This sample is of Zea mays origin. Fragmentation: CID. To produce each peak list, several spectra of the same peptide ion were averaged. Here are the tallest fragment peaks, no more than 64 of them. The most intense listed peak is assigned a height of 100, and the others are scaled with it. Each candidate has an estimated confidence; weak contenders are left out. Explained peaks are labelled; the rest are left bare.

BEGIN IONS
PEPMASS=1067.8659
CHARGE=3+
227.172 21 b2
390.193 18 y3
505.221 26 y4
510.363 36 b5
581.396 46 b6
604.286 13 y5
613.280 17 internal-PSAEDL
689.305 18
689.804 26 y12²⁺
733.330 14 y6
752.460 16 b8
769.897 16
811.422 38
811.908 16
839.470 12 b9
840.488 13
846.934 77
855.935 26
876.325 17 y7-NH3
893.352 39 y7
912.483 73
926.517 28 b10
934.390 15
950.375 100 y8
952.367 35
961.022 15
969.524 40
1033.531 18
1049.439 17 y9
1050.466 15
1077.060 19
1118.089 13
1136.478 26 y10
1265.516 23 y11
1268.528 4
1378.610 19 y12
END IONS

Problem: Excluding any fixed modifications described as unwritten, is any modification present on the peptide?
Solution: Yes, it carries carbamidomethylation on C25.

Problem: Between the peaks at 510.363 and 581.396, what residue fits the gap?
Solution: A residue mass of 71.037, that of alanine (A), matches the observed gap of 71.033.

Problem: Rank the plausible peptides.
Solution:
1. LLAVLAGNSSPSAEDLTAILESVGC(+57.02)EVDNEK | 0.99

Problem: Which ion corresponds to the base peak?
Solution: What appears at m/z 950.375 is y8, namely the last 8 residues (GCEVDNEK), charge 1+.